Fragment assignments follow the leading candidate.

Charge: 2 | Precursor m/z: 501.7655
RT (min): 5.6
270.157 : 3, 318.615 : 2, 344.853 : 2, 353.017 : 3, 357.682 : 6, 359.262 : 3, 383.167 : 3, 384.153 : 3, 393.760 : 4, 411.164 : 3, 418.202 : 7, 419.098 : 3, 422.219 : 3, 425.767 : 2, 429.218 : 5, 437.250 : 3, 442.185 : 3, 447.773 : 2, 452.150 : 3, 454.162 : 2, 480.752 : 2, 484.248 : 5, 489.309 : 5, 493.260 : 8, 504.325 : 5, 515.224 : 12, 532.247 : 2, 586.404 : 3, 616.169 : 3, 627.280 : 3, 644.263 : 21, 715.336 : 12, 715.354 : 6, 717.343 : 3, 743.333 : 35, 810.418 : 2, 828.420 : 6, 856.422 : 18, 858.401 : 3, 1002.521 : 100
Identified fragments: 359.262 (y_3) | 383.167 (b_4-NH3) | 437.250 (y_8²⁺) | 493.260 (precursor-NH3²⁺) | 515.224 (b_5) | 644.263 (b_6) | 715.336 (a_7) | 743.333 (b_7) | 828.420 (a_8) | 856.422 (b_8) | 1002.521 (precursor)
Putative peptide: EGGRN(deam)EVIK
Reliability: leaning

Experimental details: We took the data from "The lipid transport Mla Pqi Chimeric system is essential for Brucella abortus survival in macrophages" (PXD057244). The sample comes from Brucella abortus. Proteolysis: trypsin. The instrument was timsTOF Pro.